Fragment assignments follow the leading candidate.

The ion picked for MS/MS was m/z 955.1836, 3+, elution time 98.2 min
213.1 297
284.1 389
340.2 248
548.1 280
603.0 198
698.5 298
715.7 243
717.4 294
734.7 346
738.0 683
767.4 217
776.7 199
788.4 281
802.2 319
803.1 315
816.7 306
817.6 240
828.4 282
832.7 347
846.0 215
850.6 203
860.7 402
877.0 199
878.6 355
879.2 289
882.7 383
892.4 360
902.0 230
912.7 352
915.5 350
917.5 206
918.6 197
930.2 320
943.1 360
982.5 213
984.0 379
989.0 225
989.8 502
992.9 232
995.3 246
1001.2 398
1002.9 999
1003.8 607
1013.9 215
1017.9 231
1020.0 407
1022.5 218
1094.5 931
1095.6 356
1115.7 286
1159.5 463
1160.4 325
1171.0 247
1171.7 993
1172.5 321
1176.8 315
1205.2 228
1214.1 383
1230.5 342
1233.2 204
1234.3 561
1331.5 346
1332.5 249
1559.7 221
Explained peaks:
213.1 b2+
284.1 b3+
548.1 b10++
715.7 y12++
717.4 b13++
767.4 b14++
802.2 y6+
828.4 y14-NH3++ or y14-H2O++
915.5 y7+
917.5 y24+++
995.3 b9+
1022.5 b19-H2O++
1094.5 b10+
1095.6 b10+ isotope
1115.7 y9+
1230.5 y10+
1234.3 b22++ or y21++
1331.5 y11+
1332.5 y11+ isotope
1559.7 y13+
Assignment: LVALPSREEVPIEVTDSLIIEYYSK (confidence 99%)
Molecular formula: C131H211N29O42 | Theoretical neutral mass: 2862.5266 Da | Explained intensity: 30% | Bonds covered: 12 of 24 | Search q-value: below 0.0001 | Protein match: Small ribosomal subunit protein uS4 (rpsD, D6GQZ3) | Position in protein: 194-218 | Precursor neutral mass: 2862.529 Da | Stretches of unproven order: L4-E9, P11-I12, S17-L18, I20-K25

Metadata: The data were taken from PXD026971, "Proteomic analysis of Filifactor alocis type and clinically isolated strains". The specimen is from Filifactor alocis. The sample: material: cells; medium: fastidious anaerobe agar; time: 3 days; extract: tryptic digest (PreOmics iST). The protease here was trypsin. Instrument: Orbitrap Fusion, HCD. Fragments were measured at unit resolution, so match them within 0.5 m/z.